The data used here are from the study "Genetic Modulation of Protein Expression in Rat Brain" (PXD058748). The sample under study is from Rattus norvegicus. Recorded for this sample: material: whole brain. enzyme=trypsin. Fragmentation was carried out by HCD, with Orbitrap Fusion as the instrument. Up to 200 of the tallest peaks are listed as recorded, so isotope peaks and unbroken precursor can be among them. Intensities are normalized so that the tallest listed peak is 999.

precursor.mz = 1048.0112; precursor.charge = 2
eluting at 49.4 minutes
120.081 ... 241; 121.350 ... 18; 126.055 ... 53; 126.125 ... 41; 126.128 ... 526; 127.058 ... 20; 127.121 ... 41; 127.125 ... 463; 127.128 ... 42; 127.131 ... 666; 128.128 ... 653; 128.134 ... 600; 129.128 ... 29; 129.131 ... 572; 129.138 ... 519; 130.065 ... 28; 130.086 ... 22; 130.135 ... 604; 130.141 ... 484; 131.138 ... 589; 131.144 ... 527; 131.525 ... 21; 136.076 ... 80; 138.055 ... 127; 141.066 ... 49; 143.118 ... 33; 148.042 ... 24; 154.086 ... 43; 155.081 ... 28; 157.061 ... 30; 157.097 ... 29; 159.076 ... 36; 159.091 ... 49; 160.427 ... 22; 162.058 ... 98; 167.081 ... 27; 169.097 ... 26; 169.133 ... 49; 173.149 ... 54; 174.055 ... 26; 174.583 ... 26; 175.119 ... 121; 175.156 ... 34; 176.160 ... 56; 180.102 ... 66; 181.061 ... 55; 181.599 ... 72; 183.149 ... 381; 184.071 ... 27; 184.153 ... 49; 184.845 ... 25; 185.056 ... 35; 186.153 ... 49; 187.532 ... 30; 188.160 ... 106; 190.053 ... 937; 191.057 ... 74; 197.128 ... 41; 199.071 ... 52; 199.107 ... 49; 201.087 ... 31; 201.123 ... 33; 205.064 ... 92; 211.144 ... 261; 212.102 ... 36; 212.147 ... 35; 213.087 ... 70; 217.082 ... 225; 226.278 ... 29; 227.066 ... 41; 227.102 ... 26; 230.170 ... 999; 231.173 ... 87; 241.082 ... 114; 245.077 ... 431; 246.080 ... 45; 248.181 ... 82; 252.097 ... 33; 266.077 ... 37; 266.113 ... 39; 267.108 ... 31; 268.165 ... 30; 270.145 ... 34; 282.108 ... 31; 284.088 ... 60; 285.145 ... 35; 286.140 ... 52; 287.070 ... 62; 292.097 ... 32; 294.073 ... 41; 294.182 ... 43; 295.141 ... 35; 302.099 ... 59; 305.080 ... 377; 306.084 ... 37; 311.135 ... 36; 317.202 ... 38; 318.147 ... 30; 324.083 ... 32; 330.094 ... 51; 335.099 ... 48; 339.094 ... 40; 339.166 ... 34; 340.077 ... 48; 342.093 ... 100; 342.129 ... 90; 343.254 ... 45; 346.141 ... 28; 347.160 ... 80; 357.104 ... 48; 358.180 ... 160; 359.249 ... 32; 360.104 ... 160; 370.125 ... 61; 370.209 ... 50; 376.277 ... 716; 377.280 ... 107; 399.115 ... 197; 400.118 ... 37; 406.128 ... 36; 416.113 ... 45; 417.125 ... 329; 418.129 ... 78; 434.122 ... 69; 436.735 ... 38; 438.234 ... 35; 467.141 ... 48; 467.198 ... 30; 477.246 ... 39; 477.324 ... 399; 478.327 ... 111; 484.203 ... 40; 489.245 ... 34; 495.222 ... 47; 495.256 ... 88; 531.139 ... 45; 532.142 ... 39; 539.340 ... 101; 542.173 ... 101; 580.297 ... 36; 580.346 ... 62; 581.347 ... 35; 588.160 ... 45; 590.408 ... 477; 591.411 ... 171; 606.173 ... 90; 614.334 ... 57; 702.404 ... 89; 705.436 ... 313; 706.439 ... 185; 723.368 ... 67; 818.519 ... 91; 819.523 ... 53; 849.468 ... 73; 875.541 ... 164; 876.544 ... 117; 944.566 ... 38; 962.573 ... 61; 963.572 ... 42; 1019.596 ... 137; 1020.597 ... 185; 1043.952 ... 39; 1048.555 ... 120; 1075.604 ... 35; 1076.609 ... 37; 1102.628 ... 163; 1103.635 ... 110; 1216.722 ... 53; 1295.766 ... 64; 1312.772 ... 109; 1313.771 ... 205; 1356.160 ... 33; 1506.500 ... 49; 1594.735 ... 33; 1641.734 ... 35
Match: (+42.01)-M(+15.99)DEDGLPLM(+15.99)GSGIDLTK(+229.16), confident
Modifications: acetylation on the N-terminus, oxidation on M1, oxidation on M9 and a TMT 6/10/11-plex tag on K17
Share of listed intensity explained: 67%
Cleavages seen: 12 of 16
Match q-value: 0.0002
Precursor neutral mass: 2094.008 Da
Peak assignments:
whole tag 230.170
b_1 190.053
y_1 376.277
tag reporter 127.131
tag reporter 128.128
tag reporter 130.135
tag reporter 128.134
tag reporter 131.138
tag reporter 129.131
tag reporter 131.144
tag reporter 126.128
tag reporter 129.138
tag reporter 130.141
y_3 590.408
tag reporter 127.125
y_2 477.324
b_2 305.080
internal DEDG 417.125
y_4 705.436
y_4 iso1 706.439
y_3 iso1 591.411
y_6 875.541
y_9-CH4SO 1102.628
internal DED 360.104
internal PLM(+15.99) 358.180
y_8 1019.596
y_6 iso1 876.544
b_2-CH4SO 241.082
y_2 iso1 478.327
y_9-CH4SO iso1 1103.635
y_11-CH4SO 1312.772
y_1 iso1 377.280
b_5-CH4SO 542.173
internal DED-H2O 342.093
a_1 162.058
y_5 818.519
b_5 606.173
whole tag iso1 231.173
internal DEDG iso1 418.129
b_1 iso1 191.057
b_3 434.122
b_2-H2O 287.070
y_7 962.573
b_3-CH4SO 370.125
internal EDG-H2O 284.088
internal EDG 302.099
y_5 iso1 819.523
internal DGL 286.140
b_4-H2O 531.139
b_3-H2O 416.113
b_5-H2O 588.160
y_7 iso1 963.572
tag reporter 127.128
tag reporter 127.121
tag reporter 126.125
y_7-H2O 944.566
b_2 iso1 306.084
a_3 406.128
y_1-NH3 359.249
internal M(+15.99)GS 292.097
internal GLP 268.165
internal LM(+15.99)G 318.147
tag reporter 129.128